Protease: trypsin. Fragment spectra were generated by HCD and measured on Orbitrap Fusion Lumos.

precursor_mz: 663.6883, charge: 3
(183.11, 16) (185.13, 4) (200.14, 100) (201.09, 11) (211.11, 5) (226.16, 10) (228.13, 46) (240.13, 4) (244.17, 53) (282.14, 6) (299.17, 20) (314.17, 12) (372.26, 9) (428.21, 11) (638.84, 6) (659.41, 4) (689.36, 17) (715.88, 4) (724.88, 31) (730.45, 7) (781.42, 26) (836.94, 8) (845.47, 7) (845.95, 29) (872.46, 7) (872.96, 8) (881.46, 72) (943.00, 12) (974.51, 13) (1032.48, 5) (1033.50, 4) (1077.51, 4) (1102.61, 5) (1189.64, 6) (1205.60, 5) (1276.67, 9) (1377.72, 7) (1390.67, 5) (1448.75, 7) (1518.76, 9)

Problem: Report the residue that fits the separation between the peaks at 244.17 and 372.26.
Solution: The residue matching the gap of 128.09 is lysine (K), residue mass 128.09.

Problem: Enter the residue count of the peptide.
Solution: Residues: 19.

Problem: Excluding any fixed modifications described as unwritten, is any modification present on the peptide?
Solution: Nope.

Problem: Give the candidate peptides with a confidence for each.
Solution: NLAEIATSSKEDASSLKPK, probability 0.99

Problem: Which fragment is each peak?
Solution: 185.13: internal LA, 200.14: a2, 201.09: internal AE, 211.11: b2-NH3, 226.16: y2-H2O, 228.13: b2, 244.17: y2, 282.14: b3-NH3, 299.17: b3, 314.17: internal LAE, 372.26: y3, 428.21: b4, 638.84: y12++, 659.41: y6, 689.36: y13++, 715.88: y14-H2O++, 724.88: y14++, 730.45: y7, 781.42: y15++, 836.94: y16-H2O++, 845.47: y8, 845.95: y16++, 872.46: y17-H2O++, 872.96: y17-H2O++ isotope, 881.46: y17++, 974.51: y9, 1102.61: y10, 1189.64: y11, 1276.67: y12, 1377.72: y13, 1448.75: y14